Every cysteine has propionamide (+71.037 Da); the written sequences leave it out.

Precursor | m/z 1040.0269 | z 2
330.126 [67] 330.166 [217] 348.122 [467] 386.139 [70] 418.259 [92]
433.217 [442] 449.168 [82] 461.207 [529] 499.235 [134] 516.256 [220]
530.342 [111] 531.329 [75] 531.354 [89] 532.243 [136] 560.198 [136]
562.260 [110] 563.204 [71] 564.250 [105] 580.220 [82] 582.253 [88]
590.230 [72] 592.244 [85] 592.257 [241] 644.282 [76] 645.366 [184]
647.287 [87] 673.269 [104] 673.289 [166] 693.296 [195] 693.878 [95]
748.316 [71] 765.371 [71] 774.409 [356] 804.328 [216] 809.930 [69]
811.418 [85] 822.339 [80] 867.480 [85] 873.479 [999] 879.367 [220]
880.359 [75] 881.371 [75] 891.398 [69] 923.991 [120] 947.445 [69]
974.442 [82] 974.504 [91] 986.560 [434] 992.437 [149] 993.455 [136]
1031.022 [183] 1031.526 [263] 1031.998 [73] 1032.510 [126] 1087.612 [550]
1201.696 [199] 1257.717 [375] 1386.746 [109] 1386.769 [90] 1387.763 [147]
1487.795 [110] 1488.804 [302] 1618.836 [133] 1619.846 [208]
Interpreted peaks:
| m/z | ion |
|---|---|
| 330.166 | internal TDI |
| 348.122 | b3 |
| 461.207 | b4 |
| 530.342 | y4 |
| 564.250 | a5 |
| 592.244 | b5 |
| 645.366 | y5 |
| 693.296 | b6 |
| 693.878 | y12++ |
| 774.409 | y6 |
| 804.328 | b7-H2O |
| 809.930 | y14++ |
| 822.339 | b7 |
| 873.479 | y7 |
| 879.367 | b8 |
| 923.991 | y16++ |
| 974.442 | b9-H2O |
| 974.504 | y17++ |
| 986.560 | y8 |
| 992.437 | b9 |
| 1031.022 | precursor-H2O++ |
| 1031.526 | precursor-NH3++ |
| 1087.612 | y9 |
| 1257.717 | y11 |
| 1386.769 | y12 |
| 1387.763 | y12 13C |
| 1487.795 | y13 |
| 1618.836 | y14 |
| 1619.846 | y14 13C |
Ranking:
1. MTDIMTEGITIVEDINKR [99%]
Theoretical neutral mass: 2078.0388 Da
Explained intensity: 62%
Bond coverage: 14 of 17
Protein match: Syntaxin-binding protein 1 (STXBP1, P61764)
Location: 47-64
Species: Homo sapiens

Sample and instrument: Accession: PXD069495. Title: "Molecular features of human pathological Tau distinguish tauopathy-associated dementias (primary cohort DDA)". The sample comes from Homo sapiens. The proteins had been digested by trypsin. Data acquired on timsTOF Pro.